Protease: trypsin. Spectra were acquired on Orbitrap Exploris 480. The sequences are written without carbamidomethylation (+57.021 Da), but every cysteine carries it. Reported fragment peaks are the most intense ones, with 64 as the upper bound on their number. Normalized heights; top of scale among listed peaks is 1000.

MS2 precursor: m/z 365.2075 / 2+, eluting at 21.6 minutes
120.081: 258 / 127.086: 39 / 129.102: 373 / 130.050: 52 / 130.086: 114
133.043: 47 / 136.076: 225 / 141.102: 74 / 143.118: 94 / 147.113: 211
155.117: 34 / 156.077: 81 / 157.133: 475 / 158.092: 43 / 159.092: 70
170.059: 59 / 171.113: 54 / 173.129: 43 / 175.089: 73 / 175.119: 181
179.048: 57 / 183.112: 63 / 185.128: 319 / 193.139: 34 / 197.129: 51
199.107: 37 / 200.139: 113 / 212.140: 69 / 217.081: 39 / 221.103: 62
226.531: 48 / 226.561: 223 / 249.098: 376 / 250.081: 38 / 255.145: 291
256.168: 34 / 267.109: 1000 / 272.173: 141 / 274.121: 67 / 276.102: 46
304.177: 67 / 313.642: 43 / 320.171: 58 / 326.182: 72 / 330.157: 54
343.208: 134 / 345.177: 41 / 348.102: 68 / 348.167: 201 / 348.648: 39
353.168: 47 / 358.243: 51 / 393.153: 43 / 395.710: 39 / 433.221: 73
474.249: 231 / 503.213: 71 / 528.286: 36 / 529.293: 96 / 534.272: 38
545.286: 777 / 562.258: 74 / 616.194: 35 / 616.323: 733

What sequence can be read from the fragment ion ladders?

The precursor appears at m/z 365.2075 with charge 2+; its neutral mass is 728.400 Da.

We read the y series from the C-terminus, starting from water plus a proton (19.018):
y1 175.119: +156.101 = R
y2 272.173: +97.054 = P
y3 343.208: +71.035 = A
y4 474.249: +131.041 = M
y5 545.286: +71.037 = A
y6 616.323: +71.037 = A
MH+ exceeds the last y ion by 113.08, corresponding to L/I

b series, N-terminal residue first, counted from a proton (1.007):
b2 185.128: +184.121 = a gap that fits A + L/I (order open)
b3 256.168: +71.040 = A

Peptide: IAAMAPR | calculated mass: 728.400 Da. The steps do not tell L from I, so the letters chosen there are not shown by the ladders.

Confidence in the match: very strong
Identified fragments: 157.133 -> a(2); 158.092 -> y(1)-NH3; 175.119 -> y(1); 185.128 -> b(2); 255.145 -> y(2)-NH3; 256.168 -> b(3); 272.173 -> y(2); 274.121 -> int. AAM; 326.182 -> y(3)-NH3; 343.208 -> y(3); 474.249 -> y(4); 545.286 -> y(5); 616.323 -> y(6)